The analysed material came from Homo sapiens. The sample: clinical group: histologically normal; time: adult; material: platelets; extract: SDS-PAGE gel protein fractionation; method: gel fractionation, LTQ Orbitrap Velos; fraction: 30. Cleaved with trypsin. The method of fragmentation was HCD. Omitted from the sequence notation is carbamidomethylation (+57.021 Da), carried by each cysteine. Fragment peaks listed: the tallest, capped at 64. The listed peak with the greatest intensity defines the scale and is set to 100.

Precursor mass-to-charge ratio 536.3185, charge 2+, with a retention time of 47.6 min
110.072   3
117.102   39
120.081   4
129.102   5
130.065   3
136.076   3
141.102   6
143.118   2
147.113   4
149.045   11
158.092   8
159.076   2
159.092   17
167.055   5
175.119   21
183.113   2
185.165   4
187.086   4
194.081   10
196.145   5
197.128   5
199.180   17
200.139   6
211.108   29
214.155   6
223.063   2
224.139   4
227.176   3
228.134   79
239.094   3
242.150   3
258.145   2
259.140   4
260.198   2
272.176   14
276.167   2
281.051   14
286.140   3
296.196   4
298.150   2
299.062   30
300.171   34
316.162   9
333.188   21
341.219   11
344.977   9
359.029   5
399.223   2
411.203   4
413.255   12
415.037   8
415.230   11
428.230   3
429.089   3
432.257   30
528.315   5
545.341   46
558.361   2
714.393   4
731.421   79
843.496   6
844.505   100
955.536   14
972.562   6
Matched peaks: y(1) +R at 175.12 | y(2) +T at 276.17 | y(3) +G at 333.19 | y(4) +V at 432.26 | y(5) +L at 545.34 | y(6) +W at 731.42 | y(7) +L at 844.51 | y(8) +Q at 972.56 | b(2) +VQ at 228.13 | b(3) +L at 341.22 | y(1)-NH3 at 158.09 | y(2)-NH3 at 259.14 | y(3)-NH3 at 316.16 | y(4)-NH3 at 415.23 | y(5)-NH3 at 528.32 | y(6)-NH3 at 714.39 | y(8)-NH3 at 955.54 | b(2)-NH3 at 211.11 | a(2) at 200.14 | internal GT at 159.08 | internal QL-CO at 214.16 | internal QL at 242.15 | internal VGT at 258.15 | internal LW-CO at 272.18 | internal LW at 300.17 | internal LWL at 413.26 | internal QLW at 428.23 | Imm-W at 159.09
Top hit: VQLWLVGTR (confidence 99%)
Modifications: none | Chemical formula: C50H82N14O12 | Theoretical neutral mass: 1070.6237 Da | Explained intensity: 71% | Protein match: Polyunsaturated fatty acid lipoxygenase ALOX12 (ALOX12, P18054) | Location: 22-30 | Measured neutral mass: 1070.622 Da | Residues the ladder does not order: none